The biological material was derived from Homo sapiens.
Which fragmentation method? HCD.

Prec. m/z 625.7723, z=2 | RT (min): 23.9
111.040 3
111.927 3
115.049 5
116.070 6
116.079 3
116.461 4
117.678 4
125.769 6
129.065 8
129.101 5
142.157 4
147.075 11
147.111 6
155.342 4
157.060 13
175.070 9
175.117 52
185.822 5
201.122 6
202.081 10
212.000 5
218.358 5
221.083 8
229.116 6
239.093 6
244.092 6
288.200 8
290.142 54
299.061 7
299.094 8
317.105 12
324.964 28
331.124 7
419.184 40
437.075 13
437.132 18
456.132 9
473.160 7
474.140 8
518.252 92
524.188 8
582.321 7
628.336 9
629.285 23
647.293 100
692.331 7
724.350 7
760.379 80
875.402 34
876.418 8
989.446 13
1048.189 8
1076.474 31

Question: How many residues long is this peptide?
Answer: Its length is 11 residues.

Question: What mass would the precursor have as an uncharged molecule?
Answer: 1249.530 Da; that is (m/z − 1.00728) times 2.

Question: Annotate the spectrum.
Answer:
175.117  y1
290.142  y2
419.184  y3
518.252  y4
647.293  y5
760.379  y6
875.402  y7
989.446  y8
1076.474  y9
175.070  b2
629.285  y5-H2O
157.060  b2-H2O
244.092  b3-H2O
473.160  b5-H2O
474.140  b5-NH3
147.075  a2
201.122  int DL-CO
202.081  int SN
229.116  int DL
299.094  int SND-H2O
317.105  int SND

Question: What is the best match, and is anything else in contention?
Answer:
#1 SSSNDLEVEDR, probability 99%

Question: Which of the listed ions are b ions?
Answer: b2.

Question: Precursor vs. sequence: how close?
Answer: Since the calculated m/z is 625.7784, the error works out to -9.7 ppm.

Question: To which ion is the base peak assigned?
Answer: What appears at m/z 647.293 is y5, namely the last 5 residues (EVEDR), charge 1+.

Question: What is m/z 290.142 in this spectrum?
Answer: Ion: y2. m/z: 290.142. Corresponds to the last 2 residues (DR), charge 1+.